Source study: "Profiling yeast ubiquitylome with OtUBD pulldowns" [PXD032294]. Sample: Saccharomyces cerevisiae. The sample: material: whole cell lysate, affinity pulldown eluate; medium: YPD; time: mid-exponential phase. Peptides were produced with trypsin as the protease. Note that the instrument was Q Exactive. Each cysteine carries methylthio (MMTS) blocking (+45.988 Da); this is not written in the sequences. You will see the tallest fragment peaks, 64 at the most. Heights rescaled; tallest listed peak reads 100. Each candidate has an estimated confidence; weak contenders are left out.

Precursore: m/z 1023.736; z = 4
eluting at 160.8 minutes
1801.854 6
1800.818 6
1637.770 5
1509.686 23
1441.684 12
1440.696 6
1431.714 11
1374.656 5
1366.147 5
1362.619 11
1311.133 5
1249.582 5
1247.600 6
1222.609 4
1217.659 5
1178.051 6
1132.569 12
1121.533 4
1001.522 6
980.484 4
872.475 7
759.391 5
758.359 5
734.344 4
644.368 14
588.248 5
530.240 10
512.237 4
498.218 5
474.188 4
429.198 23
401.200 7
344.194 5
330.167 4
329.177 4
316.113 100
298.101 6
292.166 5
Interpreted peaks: y5 at 644.37 | y6 at 759.39 | y7 at 872.48 | y8 at 1001.52 | y9 at 1132.57 | y10 at 1247.60 | y11 at 1362.62 | y12 at 1509.69 | y13 at 1637.77 | y14 at 1800.82 | y22^2 at 1374.66 | b3 at 316.11 | b4 at 429.20 | b5 at 530.24 | b7 at 758.36 | y22-NH3^2 at 1366.15 | b3-H2O at 298.10 | b5-H2O at 512.24 | a4 at 401.20 | int(YK) at 292.17 | int(ITD) at 330.17
ID: (+42.01)-SEGITDIEESQIQTNYDKVVYKFDDMELDENLLR - very likely, 90%
Modifications: acetylation on the N-terminus | Elemental formula: C177H275N43O66S | Monoisotopic mass: 4090.9205 Da | Bonds covered: 15 of 33 | Source protein: ATP-dependent RNA helicase eIF4A (TIF1, P10081) | Location: 2-35 | Precursor neutral mass: 4090.915 Da